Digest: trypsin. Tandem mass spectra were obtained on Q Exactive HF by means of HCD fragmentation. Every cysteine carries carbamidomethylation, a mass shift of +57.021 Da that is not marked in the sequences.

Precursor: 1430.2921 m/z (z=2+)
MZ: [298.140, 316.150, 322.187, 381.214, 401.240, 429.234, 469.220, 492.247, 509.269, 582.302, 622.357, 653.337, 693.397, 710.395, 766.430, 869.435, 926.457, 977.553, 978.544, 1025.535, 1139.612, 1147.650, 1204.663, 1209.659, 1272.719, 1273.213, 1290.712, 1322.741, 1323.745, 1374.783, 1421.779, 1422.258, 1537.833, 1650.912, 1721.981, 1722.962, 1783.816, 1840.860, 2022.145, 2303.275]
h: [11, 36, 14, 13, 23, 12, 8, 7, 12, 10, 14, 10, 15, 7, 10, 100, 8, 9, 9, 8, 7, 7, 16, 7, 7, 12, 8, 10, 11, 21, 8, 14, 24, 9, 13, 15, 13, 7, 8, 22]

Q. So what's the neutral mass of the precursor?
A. 2858.570 Da, the result of (m/z minus 1.00728) times 2.

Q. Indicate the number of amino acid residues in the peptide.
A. 27 residues.

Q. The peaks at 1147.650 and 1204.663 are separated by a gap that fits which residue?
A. Measured gap 57.013 versus residue mass 57.021: a match to glycine (G).

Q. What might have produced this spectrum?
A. ISDIKPGQWIAIYGLGGLGNLALQYAK [99%]

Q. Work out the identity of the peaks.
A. b3-H2O+ (298.140) | b3+ (316.150) | y3+ (381.214) | a4+ (401.240) | b4+ (429.234) | internal-PGQW (469.220) | y4-NH3+ (492.247) | y4+ (509.269) | internal-PGQWI (582.302) | y5+ (622.357) | internal-PGQWIA (653.337) | y6+ (693.397) | y9+ (977.553) | b9+ (1025.535) | y11+ (1147.650) | y12+ (1204.663) | b11+ (1209.659) | y24++ (1272.719) | y24++ isotope (1273.213) | b12+ (1322.741) | b12+ isotope (1323.745) | y14+ (1374.783) | precursor-NH3++ (1421.779) | y15+ (1537.833) | y16+ (1650.912) | y17+ (1721.981) | y22+ (2303.275)

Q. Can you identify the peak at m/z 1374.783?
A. The signal at m/z 1374.783 corresponds to y14+, namely the last 14 residues (GLGGLGNLALQYAK), charge 1+.

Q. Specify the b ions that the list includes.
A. b3, b4, b9, b11 and b12.

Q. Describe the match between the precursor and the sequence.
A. The theoretical m/z is 1430.2920, which gives an error of +0.1 ppm.